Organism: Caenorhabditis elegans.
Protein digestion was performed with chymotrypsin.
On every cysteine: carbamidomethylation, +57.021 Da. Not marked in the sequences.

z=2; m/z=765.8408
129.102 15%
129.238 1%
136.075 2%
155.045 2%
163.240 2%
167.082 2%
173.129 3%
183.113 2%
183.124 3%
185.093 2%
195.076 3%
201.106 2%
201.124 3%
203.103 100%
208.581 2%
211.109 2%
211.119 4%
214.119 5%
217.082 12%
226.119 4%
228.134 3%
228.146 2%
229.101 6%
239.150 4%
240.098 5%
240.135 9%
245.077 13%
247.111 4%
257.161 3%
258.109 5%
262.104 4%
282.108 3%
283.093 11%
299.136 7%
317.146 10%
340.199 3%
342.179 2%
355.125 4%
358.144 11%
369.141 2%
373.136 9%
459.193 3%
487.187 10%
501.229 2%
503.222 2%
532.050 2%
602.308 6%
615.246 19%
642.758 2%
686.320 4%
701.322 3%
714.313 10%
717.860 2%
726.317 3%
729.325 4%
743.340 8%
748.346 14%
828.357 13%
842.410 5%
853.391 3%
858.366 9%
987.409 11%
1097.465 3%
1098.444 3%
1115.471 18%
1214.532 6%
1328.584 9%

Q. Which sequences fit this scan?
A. DEQKPMEEQVNPS
Est. probability: 0.99

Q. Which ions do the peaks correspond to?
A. [(185.093, "y2-H2O"), (201.106, "internal PM-CO"), (203.103, "y2"), (214.119, "internal VN"), (217.082, "a2"), (228.134, "internal QV"), (229.101, "internal PM"), (240.098, "internal EQ-H2O"), (245.077, "b2"), (257.161, "internal QK"), (258.109, "internal EQ"), (299.136, "y3-H2O"), (317.146, "y3"), (342.179, "internal QVN"), (355.125, "b3-H2O"), (358.144, "internal PME"), (373.136, "b3"), (487.187, "internal PMEE"), (501.229, "b4"), (615.246, "internal PMEEQ"), (714.313, "internal PMEEQV"), (729.325, "b6"), (858.366, "b7"), (987.409, "b8"), (1097.465, "b9-H2O"), (1098.444, "b9-NH3"), (1115.471, "b9"), (1214.532, "b10"), (1328.584, "b11")]